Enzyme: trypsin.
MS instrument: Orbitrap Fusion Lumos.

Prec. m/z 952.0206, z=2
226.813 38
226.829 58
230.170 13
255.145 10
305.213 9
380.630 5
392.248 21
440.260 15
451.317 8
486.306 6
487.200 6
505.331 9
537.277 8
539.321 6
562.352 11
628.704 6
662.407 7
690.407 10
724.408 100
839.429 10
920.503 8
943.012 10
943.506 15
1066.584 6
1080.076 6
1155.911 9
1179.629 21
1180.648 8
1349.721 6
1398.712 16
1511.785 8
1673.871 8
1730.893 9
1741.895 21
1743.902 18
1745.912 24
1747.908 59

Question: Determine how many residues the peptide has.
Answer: 15 residues long.

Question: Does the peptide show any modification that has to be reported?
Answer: Yes, this peptide carries a TMTpro tag on the N-terminus.

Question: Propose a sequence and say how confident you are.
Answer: (tmtpro)-SLGQFNLDGINPAPR
Confidence: secure

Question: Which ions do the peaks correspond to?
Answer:
- 255.145: y2-NH3
- 305.213: whole tag
- 392.248: b1
- 440.260: y4
- 505.331: b2
- 537.277: y5-NH3
- 562.352: b3
- 690.407: b4
- 724.408: y7
- 839.429: y8
- 943.012: p-H2O^2
- 943.506: p-NH3^2
- 1179.629: b8
- 1349.721: b10
- 1398.712: y13
- 1511.785: y14

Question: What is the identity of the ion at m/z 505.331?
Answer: That's b2 at m/z 505.331, in other words the first 2 residues (SL), charge 1+.

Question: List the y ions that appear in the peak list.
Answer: y4, y7, y8, y13 and y14.